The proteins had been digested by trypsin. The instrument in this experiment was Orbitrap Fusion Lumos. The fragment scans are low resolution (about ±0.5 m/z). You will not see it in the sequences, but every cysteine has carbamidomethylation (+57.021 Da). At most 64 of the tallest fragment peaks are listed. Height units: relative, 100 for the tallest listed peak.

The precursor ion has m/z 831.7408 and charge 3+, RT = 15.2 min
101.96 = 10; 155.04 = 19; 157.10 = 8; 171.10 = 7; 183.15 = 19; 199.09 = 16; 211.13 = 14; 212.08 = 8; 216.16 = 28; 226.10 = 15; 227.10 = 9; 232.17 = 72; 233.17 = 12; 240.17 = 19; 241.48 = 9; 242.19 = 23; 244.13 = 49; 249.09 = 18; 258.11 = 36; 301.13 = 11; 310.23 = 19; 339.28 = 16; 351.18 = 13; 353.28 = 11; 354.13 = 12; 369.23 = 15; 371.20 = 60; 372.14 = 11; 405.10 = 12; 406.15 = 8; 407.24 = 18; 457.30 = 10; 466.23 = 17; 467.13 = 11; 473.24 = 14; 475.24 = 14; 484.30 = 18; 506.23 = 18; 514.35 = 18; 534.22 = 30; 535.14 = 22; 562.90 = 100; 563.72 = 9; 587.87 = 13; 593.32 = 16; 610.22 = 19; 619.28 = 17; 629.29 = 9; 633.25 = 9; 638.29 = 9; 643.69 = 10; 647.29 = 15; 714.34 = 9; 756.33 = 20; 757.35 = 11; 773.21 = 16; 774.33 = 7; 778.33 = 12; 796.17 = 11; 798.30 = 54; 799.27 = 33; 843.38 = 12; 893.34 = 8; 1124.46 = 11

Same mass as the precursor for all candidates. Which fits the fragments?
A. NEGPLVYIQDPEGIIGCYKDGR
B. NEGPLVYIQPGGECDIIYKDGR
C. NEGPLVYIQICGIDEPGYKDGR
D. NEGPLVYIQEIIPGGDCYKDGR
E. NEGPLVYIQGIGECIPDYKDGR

D, i.e. NEGPLVYIQEIIPGGDCYKDGR. The b and y ions that match come to 9 for A, 7 for B, 7 for C, 13 for D and 7 for E.

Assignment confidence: confident
Marked peaks:
232.17 y2
475.24 y4
638.29 y5
798.30 y6
514.35 y9(2+)
1124.46 y10
562.90 y10(2+)
619.28 y11(2+)
244.13 b2
301.13 b3
610.22 b6
773.21 b7
157.10 y1-18
226.10 b2-18
593.32 b6-17
756.33 b7-17
457.30 y7(2+) or y4-18
757.35 b7-17 13C
774.33 b7 13C
799.27 y6 13C